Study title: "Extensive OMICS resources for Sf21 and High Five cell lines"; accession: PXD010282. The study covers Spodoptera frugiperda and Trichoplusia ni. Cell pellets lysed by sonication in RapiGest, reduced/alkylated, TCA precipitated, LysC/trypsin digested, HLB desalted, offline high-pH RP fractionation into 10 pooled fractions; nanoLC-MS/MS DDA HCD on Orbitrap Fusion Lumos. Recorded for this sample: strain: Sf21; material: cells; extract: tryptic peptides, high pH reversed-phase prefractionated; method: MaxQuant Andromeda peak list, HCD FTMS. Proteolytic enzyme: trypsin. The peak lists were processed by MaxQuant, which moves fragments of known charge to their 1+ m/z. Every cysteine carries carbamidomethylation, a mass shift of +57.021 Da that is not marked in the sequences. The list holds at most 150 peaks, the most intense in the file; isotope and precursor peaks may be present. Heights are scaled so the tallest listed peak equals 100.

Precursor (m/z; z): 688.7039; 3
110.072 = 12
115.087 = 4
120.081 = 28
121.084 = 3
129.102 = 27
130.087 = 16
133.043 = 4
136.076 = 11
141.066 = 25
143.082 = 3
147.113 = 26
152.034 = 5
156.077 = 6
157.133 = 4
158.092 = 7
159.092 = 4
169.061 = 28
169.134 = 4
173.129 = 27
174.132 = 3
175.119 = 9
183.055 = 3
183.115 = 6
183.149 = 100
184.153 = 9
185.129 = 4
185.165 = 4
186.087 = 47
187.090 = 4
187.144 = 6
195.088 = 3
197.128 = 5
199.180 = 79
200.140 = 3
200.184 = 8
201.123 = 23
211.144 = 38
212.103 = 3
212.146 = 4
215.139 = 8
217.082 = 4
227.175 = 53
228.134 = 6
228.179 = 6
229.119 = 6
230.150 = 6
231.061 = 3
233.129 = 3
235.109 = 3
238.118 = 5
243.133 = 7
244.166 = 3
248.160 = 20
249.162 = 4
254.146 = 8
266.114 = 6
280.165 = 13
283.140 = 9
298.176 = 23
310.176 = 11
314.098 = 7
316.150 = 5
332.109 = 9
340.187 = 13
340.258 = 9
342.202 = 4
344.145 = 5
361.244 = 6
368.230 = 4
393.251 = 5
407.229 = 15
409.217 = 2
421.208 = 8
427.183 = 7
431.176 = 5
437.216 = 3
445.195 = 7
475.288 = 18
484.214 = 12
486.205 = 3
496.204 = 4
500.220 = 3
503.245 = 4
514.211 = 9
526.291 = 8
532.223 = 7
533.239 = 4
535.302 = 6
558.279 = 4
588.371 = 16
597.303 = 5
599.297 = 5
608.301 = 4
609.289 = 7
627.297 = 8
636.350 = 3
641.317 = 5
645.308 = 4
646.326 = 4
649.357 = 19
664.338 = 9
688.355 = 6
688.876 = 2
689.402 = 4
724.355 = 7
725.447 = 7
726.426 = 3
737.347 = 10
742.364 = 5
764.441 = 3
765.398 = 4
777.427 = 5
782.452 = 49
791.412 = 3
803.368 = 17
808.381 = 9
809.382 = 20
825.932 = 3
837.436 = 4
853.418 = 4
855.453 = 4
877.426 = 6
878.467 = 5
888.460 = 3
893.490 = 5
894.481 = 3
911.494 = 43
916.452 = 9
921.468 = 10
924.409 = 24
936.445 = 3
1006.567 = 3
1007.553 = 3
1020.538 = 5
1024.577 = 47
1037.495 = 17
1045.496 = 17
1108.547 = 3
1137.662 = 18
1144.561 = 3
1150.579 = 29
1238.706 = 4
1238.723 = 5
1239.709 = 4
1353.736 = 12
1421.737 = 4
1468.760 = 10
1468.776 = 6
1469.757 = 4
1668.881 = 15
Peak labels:
y_1 +K: 147.113
y_2 +T: 248.160
y_3 +L: 361.244
y_4 +N: 475.288
y_5 +L: 588.371
y_7 +GH: 782.452
y_8 +E: 911.494
y_9 +L: 1024.577
y_10 +L: 1137.662
y_11 +T: 1238.706
y_12 +D: 1353.736
y_13 +D: 1468.760
y_15 +SL: 1668.881
b_2 +AN: 186.087
b_3 +P: 283.140
y_1-18: 129.102
y_1-17: 130.087
y_2-18: 230.150
y_7-18: 764.441
y_8-18: 893.490
y_9-18: 1006.567
y_9-17: 1007.553
y_15-18^2+: 825.932
b_2-17: 169.061
b_3-17: 266.114
b_8-18: 808.381
a_2: 158.092
int(PLS-18): 280.165
int(PLS): 298.176
int(DDT-18): 314.098
int(SLD): 316.150
int(DDT): 332.109
int(LDD): 344.145
int(SLDD): 431.176
int(LEGH): 437.216
int(LDDT): 445.195
int(PLSLDD): 641.317
imm H: 110.072
b_2 isotope: 187.090
y_2 isotope: 249.162
y_11 isotope: 1239.709
y_13 isotope: 1469.757
Peptide call: ANPLSLDDTLLEGHLNLTK
P(correct): 99%
Chemical formula: C90H150N24O31
Calculated mass: 2063.0899 Da
Error: -0.0 ppm
Intensity explained: 36%
Backbone bonds with an ion: 15 of 18
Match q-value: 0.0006
Order not fixed by the main ion series: A1-N2, S5-L6, G13-H14